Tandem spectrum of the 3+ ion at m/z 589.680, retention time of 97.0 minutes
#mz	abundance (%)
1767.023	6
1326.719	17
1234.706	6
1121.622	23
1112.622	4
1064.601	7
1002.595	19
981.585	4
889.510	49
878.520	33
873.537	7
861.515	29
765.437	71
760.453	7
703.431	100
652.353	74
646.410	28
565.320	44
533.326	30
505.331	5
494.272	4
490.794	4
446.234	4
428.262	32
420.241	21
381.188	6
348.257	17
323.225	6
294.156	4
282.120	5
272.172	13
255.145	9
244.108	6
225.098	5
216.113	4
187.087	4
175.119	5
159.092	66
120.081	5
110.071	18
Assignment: [+304.2071]-DLLGWLLSHGVPR
Reliability: 99%
PTMs: a TMTpro tag on the N-terminus
Elemental formula: C76[13C]7H132N20[15N]2O20
Monoisotopic mass: 1766.0164 Da
Matched intensity: 90%
Backbone bonds with an ion: 11 of 12
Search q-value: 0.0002
Species: Rattus norvegicus
Precursor neutral mass: 1766.018 Da
Residues the ladder does not order: G10-V11
Annotated peaks:
y1 175.119
y2 272.172
y4 428.262
y5 565.320
y6 652.353
y7 765.437
y8 878.520
y9 1064.601
y10 1121.622
y11 1234.706
b1 420.241
b2 533.326
b3 646.410
b4 703.431
b5 889.510
b6 1002.595
y2-NH3 255.145
a2 505.331
a5 861.515
parent 1767.023
internal-GW-CO 216.113
internal-SH 225.098
internal-GW 244.108
internal-SHG 282.120
internal-HGV 294.156
internal-SHGV 381.188
H immonium 110.071
W immonium 159.092

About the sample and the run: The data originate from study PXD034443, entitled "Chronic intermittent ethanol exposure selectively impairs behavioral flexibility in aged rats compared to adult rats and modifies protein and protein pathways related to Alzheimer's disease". Derived from Rattus norvegicus. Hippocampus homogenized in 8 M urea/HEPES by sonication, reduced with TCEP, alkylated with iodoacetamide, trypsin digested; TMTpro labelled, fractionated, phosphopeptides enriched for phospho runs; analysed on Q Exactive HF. Experimental condition: material: hippocampus; time: aged (70 weeks old at start); tmt mix: ethanol gavage and water gavage rats; fraction: 6. Peptides were generated by digestion with trypsin. Measured on Q Exactive HF.